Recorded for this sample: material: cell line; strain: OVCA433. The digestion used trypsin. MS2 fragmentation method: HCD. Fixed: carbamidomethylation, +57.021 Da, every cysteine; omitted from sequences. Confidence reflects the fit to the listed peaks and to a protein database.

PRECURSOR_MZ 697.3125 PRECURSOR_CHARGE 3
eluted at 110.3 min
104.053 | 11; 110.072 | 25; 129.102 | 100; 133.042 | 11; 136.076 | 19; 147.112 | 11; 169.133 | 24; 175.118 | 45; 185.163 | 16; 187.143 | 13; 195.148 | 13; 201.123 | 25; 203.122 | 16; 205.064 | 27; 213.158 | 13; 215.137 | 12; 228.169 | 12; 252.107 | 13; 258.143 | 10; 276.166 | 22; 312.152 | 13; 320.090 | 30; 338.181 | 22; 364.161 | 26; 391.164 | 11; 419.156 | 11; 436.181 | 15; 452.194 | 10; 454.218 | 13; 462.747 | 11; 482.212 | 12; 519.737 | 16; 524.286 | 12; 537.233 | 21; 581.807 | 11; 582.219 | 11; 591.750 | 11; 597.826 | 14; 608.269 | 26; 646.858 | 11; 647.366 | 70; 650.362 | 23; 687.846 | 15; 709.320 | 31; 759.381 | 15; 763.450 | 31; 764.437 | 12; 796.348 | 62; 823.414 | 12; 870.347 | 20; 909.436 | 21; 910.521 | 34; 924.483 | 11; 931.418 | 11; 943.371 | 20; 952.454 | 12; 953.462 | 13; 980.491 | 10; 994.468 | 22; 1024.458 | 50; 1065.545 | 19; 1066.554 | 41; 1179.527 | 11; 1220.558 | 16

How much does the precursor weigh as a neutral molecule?
The m/z less the proton mass (1.00728), all multiplied by 3, is 2088.916 Da.

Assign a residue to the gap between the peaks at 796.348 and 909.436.
Gap: 113.088 | Match: leucine or isoleucine (L/I) | Residue mass: 113.084

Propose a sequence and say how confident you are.
#1 M[+15.9949]GDVYKCPVDLSTATCEK (99%)

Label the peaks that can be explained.
y1 (147.112), y3 (436.181), y4 (537.233), y5 (608.269), y6 (709.320), y7 (796.348), y8 (909.436), y9 (1024.458), b2 (205.064), b3 (320.090), b4 (419.156), b5 (582.219), b7 (870.347), y1-H2O (129.102), y2-H2O (258.143), a4 (391.164), int PVD (312.152), int YKC (452.194), immonium M (104.053), immonium C(cam) (133.042), immonium Y (136.076)

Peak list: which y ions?
y1, y3, y4, y5, y6, y7, y8 and y9.

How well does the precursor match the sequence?
The theoretical value, m/z 697.3128, yields a relative error of -0.5 ppm.